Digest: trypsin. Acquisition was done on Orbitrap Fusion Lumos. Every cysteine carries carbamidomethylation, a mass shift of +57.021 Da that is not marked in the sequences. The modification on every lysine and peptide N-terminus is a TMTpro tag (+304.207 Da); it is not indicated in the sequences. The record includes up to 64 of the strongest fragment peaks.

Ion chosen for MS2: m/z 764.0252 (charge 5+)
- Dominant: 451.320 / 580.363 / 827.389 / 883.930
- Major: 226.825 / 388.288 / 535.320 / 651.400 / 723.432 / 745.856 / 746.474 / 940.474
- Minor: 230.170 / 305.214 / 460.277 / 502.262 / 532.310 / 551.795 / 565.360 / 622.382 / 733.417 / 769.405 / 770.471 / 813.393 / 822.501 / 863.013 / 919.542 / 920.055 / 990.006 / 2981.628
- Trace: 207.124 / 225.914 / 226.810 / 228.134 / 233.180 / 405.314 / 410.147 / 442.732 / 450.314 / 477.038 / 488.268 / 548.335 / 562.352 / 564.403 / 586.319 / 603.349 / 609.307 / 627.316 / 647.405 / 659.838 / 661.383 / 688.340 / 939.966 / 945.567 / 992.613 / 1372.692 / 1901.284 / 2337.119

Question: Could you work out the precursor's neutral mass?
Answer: Mass (neutral) 3815.090 Da, computed as (m/z − 1.00728) × 5.

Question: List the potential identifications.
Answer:
  AEYTPHVDTGDYIIVLNADKVAVTGNK (99%)

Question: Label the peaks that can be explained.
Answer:
  451.320 y1
  883.930 b13^2
  827.389 b12^2
  745.856 b11^2
  940.474 b14^2
  723.432 y4
  863.013 y11^2
  622.382 y3
  305.214 intact tag
  822.501 y5
  770.471 y9^2
  565.360 y2
  551.795 b7^2
  769.405 b4
  502.262 b6^2
  990.006 b15^2
  733.417 NADK internal
  609.307 b8^2
  548.335 y2-NH3
  647.405 DKV internal
  688.340 b10^2
  659.838 b9^2
  992.613 y7
  228.134 LN internal

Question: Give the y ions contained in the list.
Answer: y1, y2, y3, y4, y5, y7, y9 and y11.

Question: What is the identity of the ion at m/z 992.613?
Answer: The peak at m/z 992.613 comes from y7, that is, the last 7 residues (VAVTGNK), charge 1+.

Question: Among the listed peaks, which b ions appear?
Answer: b4, b6, b7, b8, b9, b10, b11, b12, b13, b14 and b15.